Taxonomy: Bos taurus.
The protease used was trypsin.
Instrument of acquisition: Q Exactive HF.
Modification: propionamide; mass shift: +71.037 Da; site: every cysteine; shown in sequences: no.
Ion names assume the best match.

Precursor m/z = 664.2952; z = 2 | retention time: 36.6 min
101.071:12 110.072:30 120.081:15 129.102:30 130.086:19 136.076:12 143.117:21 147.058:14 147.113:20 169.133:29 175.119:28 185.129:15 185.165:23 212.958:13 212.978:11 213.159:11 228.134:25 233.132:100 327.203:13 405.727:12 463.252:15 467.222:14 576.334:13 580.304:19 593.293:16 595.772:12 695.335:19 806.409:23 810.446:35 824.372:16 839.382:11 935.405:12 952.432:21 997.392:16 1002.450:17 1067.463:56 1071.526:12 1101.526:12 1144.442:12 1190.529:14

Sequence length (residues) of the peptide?
Length: 10 residues.

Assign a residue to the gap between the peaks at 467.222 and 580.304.
The difference is 113.082, which corresponds to leucine or isoleucine (L/I), residue mass 113.084.

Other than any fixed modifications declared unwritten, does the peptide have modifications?
Yes. Mods: oxidation on M1.

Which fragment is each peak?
[(101.07, "imm(Q)"), (136.08, "imm(Y)"), (175.12, "y1"), (233.13, "a2"), (467.22, "y3"), (580.30, "y4"), (695.34, "y5"), (824.37, "y6"), (935.41, "y7-NH3"), (952.43, "y7"), (1067.46, "y8")]

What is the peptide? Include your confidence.
M[Oxidation]IDQEDLYER (secure, 99%)

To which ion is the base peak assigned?
That peak, m/z 233.132, is a2: the first 2 residues (MI), charge 1+, minus CO.

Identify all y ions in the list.
y1, y3, y4, y5, y6, y7 and y8.

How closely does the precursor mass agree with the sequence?
-0.3 ppm, based on a calculated m/z of 664.2954.